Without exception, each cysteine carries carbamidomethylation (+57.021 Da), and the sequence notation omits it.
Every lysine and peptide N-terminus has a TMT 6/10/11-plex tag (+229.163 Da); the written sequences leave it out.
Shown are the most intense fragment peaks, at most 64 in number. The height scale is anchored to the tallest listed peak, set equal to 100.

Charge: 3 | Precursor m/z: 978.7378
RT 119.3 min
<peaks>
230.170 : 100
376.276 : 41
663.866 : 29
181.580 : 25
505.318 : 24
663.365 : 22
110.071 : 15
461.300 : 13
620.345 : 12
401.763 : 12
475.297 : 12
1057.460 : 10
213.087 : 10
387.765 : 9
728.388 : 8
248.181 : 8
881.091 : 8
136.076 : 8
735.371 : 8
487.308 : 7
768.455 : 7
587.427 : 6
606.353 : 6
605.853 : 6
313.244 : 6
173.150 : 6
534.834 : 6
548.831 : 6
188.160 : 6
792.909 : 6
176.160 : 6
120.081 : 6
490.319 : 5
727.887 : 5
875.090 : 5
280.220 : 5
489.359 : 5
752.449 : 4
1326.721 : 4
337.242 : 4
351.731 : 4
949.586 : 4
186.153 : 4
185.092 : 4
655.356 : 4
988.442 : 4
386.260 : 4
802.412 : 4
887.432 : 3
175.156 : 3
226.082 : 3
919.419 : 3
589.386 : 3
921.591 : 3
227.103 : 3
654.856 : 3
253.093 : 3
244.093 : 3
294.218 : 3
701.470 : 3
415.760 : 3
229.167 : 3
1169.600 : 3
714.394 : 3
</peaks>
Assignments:
| m/z | ion |
|---|---|
| 230.170 | cleaved tag |
| 376.276 | y1 |
| 663.866 | b7++ iso1 |
| 505.318 | y2 |
| 663.365 | b7++ |
| 620.345 | y3 |
| 401.763 | b3++ |
| 475.297 | b4++ |
| 728.388 | b8++ iso1 |
| 735.371 | y4 |
| 487.308 | y2-H2O |
| 587.427 | b1 |
| 606.353 | b6++ iso1 |
| 605.853 | b6++ |
| 548.831 | b5++ |
| 120.081 | immonium F |
| 727.887 | b8++ |
| 949.586 | b4 |
| 655.356 | b7-NH3++ iso1 |
| 919.419 | y6-H3PO4 |
| 921.591 | a4 |
| 654.856 | b7-NH3++ |
| 294.218 | b1++ |
| 701.470 | b2 |
Best hit: KNTFFNDEES(ph)S(ph)S(ph)DDDEK, high
Modifications: phosphorylation on S10, phosphorylation on S11 and phosphorylation on S12; Formula: C106[13C]12H182N24[15N]3O53P3; Theoretical neutral mass: 2933.1903 Da; Precursor error: +0.4 ppm; Explained intensity: 58%; Backbone bonds with an ion: 12 of 16; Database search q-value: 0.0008; Source protein: Uncharacterized protein (PF3D7_1453000, Q8IKU7); Protein positions: 150-166; Measured neutral mass: 2933.192 Da

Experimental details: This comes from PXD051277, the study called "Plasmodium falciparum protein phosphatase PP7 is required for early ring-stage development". The sample under study is from Plasmodium falciparum 3D7. Enzymatic digestion was performed using trypsin. Instrument: Orbitrap Eclipse (fragmentation by HCD).